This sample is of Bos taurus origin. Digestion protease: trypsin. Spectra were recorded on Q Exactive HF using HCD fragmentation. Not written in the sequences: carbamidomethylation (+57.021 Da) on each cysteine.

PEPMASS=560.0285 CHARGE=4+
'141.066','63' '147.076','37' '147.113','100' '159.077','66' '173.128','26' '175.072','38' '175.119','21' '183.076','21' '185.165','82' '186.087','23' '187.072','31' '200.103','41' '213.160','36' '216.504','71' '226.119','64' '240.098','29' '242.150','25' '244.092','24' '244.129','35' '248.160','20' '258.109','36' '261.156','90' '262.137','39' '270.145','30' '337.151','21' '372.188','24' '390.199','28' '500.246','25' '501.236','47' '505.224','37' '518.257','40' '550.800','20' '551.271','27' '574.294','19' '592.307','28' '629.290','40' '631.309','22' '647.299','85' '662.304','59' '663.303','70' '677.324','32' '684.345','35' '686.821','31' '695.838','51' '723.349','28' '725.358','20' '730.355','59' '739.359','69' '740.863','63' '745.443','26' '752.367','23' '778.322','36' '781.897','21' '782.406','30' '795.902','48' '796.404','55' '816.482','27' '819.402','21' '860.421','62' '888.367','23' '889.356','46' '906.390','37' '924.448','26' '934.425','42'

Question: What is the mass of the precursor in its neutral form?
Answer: Take the m/z, subtract 1.00728, multiply what remains by 4, and you get 2236.085 Da.

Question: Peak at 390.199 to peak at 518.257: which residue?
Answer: That is a gap of 128.058, so it matches glutamine (Q) (residue mass 128.059).

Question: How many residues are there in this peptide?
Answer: 19 amino acid residues.

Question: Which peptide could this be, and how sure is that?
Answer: GEHQALRRPSEESLEQENK, very high, 99%

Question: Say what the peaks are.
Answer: 147.113 y1+ +K | 261.156 y2+ +N | 390.199 y3+ +E | 518.257 y4+ +Q | 647.299 y5+ +E | 723.349 y12++ | 684.345 y17+++ | 187.072 b2+ +GE | 695.838 b12++ | 739.359 b13++ +S | 795.902 b14++ +L | 860.421 b15++ +E | 924.448 b16++ +Q | 244.129 y2-NH3+ | 372.188 y3-H2O+ | 500.246 y4-H2O+ | 501.236 y4-NH3+ | 629.290 y5-H2O+ | 505.224 b5-H2O+ | 730.355 b13-H2O++ | 159.077 a2+ | 200.103 internal QA | 240.098 internal EQ-H2O | 244.092 internal EN | 258.109 internal EQ | 796.404 b14++ isotope